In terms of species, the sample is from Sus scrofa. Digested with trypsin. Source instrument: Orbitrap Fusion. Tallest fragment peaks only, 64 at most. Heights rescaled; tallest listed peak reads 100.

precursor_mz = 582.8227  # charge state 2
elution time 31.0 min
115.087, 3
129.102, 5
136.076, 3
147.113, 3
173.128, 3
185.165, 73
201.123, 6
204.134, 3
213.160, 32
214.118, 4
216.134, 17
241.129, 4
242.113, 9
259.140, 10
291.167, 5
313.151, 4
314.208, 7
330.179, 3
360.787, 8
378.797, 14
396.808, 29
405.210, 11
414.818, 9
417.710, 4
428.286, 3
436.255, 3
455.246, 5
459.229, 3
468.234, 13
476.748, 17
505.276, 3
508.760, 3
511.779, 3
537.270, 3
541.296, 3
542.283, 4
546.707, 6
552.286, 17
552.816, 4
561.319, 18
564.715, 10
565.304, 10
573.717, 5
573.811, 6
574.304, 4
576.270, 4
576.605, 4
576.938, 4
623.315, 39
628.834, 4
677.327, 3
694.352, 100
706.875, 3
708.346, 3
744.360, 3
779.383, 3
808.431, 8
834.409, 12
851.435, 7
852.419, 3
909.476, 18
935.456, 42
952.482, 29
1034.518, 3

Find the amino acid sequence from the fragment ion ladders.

Given a precursor m/z of 582.8227 and a charge of 2+, the neutral mass equals 1163.631 Da.

y ladder, read from the C-terminal end, beginning with water plus a proton (19.018):
y1 147.113: +128.095 = K
y2 204.134: +57.021 = G
y3 291.167: +87.033 = S
y4 405.210: +114.043 = N
y6 623.315: +218.105 = a gap, perhaps A + F
y7 694.352: +71.037 = A
y8 851.435: +157.083 = R(+0.98)
y9 952.482: +101.047 = T
Step from the final y ion to the whole peptide (MH+): 212.16 = a gap, perhaps L/I + V

b series read N-terminus first; origin at a proton (1.007):
b2 213.160: +212.153 = a gap, perhaps L/I + V
b3 314.208: +101.048 = T

Sequence with mass gaps: [212.153 Da]TR[Deamidated]A[218.105 Da]NSGK.

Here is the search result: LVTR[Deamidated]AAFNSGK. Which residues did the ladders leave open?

212.153 Da is LV, whose residues add up to 212.152.
218.105 Da is AF, whose residues add up to 218.106.
Peptide mass: 1163.630 Da (calculated).

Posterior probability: 0.90
Explained peaks: 129.102: y1-H2O | 147.113: y1 | 173.128: int. VT-CO | 185.165: a2 | 201.123: int. VT | 204.134: y2 | 213.160: b2 | 241.129: int. TR[Deamidated]-H2O | 259.140: int. TR[Deamidated] | 291.167: y3 | 314.208: b3 | 330.179: int. TR[Deamidated]A | 405.210: y4 | 417.710: y8-NH3++ | 468.234: y9-NH3++ | 476.748: y9++ | 573.811: precursor-H2O++ | 574.304: precursor-NH3++ | 623.315: y6 | 677.327: y7-NH3 | 694.352: y7 | 834.409: y8-NH3 | 851.435: y8 | 935.456: y9-NH3 | 952.482: y9 | 1034.518: y10-NH3